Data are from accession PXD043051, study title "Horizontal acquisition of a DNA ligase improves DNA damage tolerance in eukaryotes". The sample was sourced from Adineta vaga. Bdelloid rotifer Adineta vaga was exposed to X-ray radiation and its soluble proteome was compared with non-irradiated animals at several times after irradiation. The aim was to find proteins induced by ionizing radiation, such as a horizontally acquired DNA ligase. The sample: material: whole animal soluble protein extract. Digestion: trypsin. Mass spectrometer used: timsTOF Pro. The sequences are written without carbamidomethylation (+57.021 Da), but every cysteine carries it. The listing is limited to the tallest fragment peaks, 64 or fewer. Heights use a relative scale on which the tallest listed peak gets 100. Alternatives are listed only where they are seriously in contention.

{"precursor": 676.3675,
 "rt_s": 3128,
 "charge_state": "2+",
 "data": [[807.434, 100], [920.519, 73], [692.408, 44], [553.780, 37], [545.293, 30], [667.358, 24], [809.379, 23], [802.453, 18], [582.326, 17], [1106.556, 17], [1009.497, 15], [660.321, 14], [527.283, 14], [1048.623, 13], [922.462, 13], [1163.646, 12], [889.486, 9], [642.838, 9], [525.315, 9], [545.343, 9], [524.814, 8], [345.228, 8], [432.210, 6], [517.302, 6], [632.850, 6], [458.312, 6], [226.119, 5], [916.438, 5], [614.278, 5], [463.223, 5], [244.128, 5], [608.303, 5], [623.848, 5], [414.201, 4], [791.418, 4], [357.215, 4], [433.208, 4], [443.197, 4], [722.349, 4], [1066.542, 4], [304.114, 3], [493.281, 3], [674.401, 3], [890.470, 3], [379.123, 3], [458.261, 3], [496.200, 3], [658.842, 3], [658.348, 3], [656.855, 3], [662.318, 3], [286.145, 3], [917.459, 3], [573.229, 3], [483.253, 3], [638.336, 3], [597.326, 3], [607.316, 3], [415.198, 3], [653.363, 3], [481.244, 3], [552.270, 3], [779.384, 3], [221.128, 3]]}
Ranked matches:
* STDKIDFSIGIR, probability 99%
Molecular formula: C59H98N16O20; Calculated mass: 1350.7143 Da; Mass error: +4.5 ppm; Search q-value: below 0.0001; Precursor neutral mass: 1350.720 Da
Fragment matches: 807.434 -> y7, 920.519 -> y8, 692.408 -> y6, 545.293 -> b5, 667.358 -> parent-H2O(2+), 582.326 -> y10(2+), 660.321 -> b6, 527.283 -> b5-H2O, 1048.623 -> y9, 1163.646 -> y10, 525.315 -> y9(2+) M+1, 545.343 -> y5, 524.814 -> y9(2+), 345.228 -> y3, 432.210 -> b4, 517.302 -> a5, 632.850 -> y11(2+), 458.312 -> y4, 463.223 -> int IDFS, 244.128 -> int DK, 623.848 -> y11-H2O(2+), 414.201 -> b4-H2O, 357.215 -> int DKI, 304.114 -> b3, 674.401 -> y6-H2O, 458.261 -> int TDKI